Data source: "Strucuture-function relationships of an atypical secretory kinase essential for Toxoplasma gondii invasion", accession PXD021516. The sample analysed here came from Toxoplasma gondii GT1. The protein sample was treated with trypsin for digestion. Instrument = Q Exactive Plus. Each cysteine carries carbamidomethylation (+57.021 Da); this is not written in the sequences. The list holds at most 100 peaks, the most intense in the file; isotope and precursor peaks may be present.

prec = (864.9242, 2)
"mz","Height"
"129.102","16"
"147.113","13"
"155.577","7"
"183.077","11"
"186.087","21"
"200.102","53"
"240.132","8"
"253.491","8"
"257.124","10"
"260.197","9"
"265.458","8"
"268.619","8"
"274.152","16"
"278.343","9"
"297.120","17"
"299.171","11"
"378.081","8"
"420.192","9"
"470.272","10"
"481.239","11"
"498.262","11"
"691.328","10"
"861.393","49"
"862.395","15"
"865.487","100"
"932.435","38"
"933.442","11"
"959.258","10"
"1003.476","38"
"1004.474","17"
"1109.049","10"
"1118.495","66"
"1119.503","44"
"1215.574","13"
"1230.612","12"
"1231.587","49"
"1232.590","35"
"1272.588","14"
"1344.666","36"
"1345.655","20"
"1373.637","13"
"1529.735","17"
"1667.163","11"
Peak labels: y_1 +K at 147.11 | y_2 +L at 260.20 | y_8 at 861.39 | y_9 +A at 932.44 | y_10 +A at 1003.48 | y_11 +D at 1118.50 | y_12 +L at 1231.59 | y_13 +L at 1344.67 | y_15 +GQ at 1529.74 | b_2 +AQ at 200.10 | b_3 +G at 257.12 | b_5 +QL at 498.26 | y_1-H2O at 129.10 | b_2-NH3 at 183.08 | b_5-NH3 at 481.24 | a_5 at 470.27 | int. QG at 186.09 | int. GQL at 299.17 | y_8 isotope at 862.40 | y_9 isotope at 933.44 | y_10 isotope at 1004.47 | y_11 isotope at 1119.50 | y_12 isotope at 1232.59
Likeliest peptide: AQGQLLDAAGNGDEELK, firm, 99%
Chemical formula: C71H117N21O29; Mass error: +0.7 ppm; Protein match: T-complex protein 1 subunit alpha (TGGT1_229990, A0A125YJ01); Residues: 472-488; Taxon: Toxoplasma gondii; Order taken from the database: A1-Q2, G10-E15